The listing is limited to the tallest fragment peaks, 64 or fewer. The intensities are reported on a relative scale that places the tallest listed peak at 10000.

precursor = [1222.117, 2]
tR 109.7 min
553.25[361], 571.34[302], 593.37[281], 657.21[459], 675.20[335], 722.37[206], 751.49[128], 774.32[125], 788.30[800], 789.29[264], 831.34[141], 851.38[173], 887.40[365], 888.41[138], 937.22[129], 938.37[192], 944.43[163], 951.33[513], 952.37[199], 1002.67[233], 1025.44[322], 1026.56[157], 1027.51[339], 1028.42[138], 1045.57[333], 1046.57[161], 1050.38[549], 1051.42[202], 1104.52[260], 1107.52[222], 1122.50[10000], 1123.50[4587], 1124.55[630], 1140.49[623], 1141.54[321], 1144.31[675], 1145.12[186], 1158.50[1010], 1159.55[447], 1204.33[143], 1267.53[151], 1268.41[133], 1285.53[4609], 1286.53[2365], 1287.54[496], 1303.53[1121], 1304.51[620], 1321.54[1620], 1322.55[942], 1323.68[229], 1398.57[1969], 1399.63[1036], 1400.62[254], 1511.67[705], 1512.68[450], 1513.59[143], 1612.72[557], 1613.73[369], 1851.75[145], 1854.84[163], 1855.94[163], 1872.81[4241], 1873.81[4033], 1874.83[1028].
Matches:
#1 VGPVSMPYTLLYPSSEEGLTFR 0.99
PTMs: none
Molecular formula: C112H171N25O34S
Monoisotopic mass: 2442.2141 Da
Bond coverage: 11 of 21
Organism: Pisum sativum
Explained peaks: y(5)+ 593.37; y(6)+ 722.37; y(7)+ 851.38; y(8)+ 938.37; y(9)+ 1025.44; y(10)+ 1122.50; y(11)+ 1285.53; y(12)+ 1398.57; y(13)+ 1511.67; y(14)+ 1612.72; y(16)+ 1872.81; b(8)+ 831.34; b(10)+ 1045.57; b(11)+ 1158.50; b(12)+ 1321.54; y(10)-H2O+ 1104.52; y(11)-H2O+ 1267.53; y(16)-H2O+ 1854.84; b(6)-H2O+ 553.25; b(10)-H2O+ 1027.51; b(11)-H2O+ 1140.49; b(12)-H2O+ 1303.53; y(9)+ isotope 1026.56; b(10)-H2O+ isotope 1028.42; b(10)+ isotope 1046.57; y(10)+ isotope 1123.50; b(11)+ isotope 1159.55; y(11)+ isotope 1286.53; b(12)-H2O+ isotope 1304.51; b(12)+ isotope 1322.55; y(12)+ isotope 1399.63; y(13)+ isotope 1512.68; y(14)+ isotope 1613.73; y(16)-H2O+ isotope 1855.94; y(16)+ isotope 1873.81

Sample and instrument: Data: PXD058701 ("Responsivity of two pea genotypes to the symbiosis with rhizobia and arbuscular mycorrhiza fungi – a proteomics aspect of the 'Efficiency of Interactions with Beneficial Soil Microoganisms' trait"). Origin (species): Lathyrus oleraceus. The sample: strain: k-3358 (low responsive); material: root; treatment: non-inoculated control; time: 4 weeks growth; medium: non-sterile soil. Protein digestion was performed with trypsin. Fragmentation by CID; spectra measured on LTQ Orbitrap. MS2 resolution: low (0.5 m/z tolerance).